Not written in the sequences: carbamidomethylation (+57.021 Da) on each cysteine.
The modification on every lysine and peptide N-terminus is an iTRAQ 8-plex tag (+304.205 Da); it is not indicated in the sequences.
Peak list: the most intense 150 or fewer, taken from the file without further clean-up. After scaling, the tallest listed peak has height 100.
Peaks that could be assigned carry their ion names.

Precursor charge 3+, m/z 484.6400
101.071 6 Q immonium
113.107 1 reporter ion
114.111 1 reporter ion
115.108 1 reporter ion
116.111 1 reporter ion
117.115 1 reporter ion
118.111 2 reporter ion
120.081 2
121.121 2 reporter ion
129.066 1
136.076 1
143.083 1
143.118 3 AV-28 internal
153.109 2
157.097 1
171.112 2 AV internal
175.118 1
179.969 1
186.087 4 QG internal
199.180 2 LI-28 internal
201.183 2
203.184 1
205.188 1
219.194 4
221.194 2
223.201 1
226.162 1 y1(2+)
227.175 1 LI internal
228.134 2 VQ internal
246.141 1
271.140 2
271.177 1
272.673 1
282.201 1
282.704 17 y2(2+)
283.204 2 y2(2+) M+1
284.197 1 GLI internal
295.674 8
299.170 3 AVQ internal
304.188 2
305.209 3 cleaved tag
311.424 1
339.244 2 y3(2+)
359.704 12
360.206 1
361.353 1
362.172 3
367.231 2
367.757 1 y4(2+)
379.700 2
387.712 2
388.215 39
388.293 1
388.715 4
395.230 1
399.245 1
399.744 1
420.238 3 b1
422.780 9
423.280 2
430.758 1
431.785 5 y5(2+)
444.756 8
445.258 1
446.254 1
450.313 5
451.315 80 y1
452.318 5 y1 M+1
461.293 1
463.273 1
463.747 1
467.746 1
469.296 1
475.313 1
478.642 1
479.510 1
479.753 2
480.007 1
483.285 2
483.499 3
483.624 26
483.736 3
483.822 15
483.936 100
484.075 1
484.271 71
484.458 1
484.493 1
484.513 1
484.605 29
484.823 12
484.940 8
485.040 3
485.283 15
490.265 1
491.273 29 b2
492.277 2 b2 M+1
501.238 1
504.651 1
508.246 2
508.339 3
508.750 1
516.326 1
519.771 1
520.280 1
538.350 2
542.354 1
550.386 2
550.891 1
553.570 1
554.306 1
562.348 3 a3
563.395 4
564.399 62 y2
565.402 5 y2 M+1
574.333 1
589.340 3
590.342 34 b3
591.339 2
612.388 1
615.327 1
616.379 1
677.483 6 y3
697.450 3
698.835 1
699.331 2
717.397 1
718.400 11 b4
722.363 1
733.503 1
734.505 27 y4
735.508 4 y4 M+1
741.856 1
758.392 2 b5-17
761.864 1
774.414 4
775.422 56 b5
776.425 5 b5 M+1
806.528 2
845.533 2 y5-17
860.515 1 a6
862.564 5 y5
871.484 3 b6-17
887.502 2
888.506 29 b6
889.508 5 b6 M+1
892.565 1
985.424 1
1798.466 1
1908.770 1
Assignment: DAVQGLIK (near certain)
Modifications: only the fixed ones
Elemental formula: C51[13C]14H114N16[15N]2O18
Calculated mass: 1450.8969 Da
Error: +0.9 ppm
Explained intensity: 48%
Bonds covered: 7 of 7
Source protein: Lipoprotein, type 6 (PHATRDRAFT_54971, B7G935)
Protein positions: 246-253
Species: Phaeodactylum tricornutum
Residues whose order the peaks leave open: none

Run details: In terms of species, the sample is from Phaeodactylum tricornutum. For digestion, trypsin was used. Instrument | LTQ Orbitrap Velos.